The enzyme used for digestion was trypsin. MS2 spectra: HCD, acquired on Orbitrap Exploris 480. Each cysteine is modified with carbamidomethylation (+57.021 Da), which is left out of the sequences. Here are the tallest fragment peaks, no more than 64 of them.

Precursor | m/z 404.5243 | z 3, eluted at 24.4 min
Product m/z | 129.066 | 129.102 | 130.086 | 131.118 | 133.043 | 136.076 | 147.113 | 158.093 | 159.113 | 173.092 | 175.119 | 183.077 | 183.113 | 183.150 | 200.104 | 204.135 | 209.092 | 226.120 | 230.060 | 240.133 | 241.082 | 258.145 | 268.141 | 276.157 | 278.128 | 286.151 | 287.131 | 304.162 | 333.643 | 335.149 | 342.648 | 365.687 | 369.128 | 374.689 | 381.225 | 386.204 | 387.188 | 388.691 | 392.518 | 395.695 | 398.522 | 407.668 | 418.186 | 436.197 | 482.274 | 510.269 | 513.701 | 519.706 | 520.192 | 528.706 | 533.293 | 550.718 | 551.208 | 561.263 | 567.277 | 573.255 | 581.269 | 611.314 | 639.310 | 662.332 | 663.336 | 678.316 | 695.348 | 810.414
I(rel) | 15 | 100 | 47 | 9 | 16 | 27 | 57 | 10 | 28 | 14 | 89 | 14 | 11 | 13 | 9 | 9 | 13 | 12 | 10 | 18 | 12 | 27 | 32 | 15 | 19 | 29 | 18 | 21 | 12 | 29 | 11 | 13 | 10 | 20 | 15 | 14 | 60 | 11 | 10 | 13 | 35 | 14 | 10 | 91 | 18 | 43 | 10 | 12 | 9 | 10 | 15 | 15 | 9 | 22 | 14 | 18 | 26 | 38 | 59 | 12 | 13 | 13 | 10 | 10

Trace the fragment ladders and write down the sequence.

A neutral mass of 1210.551 Da follows from the precursor at m/z 404.5243 with charge 3+.

From a start of water plus a proton (19.018), the y ions read from the C-terminal end:
y1 175.119: +156.101 = R
y2 335.149: +160.030 = C(+57.02)
y3 436.197: +101.048 = T
y4 573.255: +137.058 = H
Spacing between the final y ion and MH+: 638.30 = unidentified residues

Start at 1.007 (a proton) and follow the b series from the N-terminus:
b? 268.141: +267.134 = unidentified residues
b? 381.225: +113.084 = L/I
b? 510.269: +129.044 = E
b? 639.310: +129.041 = E

Sequence with mass gaps: <267.134>LEEHTCR. L is written for L/I.

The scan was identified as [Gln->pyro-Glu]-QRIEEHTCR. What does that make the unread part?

[Gln->pyro-Glu]-QR accounts for the 267.134 gap (calc. 267.133).
Total: 1210.551 Da calculated, 1210.551 Da from the precursor.

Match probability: 99%
Peak assignments:
  133.043 Imm-C(cam)
  158.093 y(1)-NH3
  175.119 y(1)
  268.141 b(2)
  278.128 y(4)-H2O^2
  287.131 y(4)^2
  335.149 y(2)
  342.648 y(5)-H2O^2
  381.225 b(3)
  388.691 b(6)^2
  398.522 parent-H2O^3
  418.186 y(3)-H2O
  436.197 y(3)
  482.274 a(4)
  510.269 b(4)
  573.255 y(4)
  611.314 a(5)
  639.310 b(5)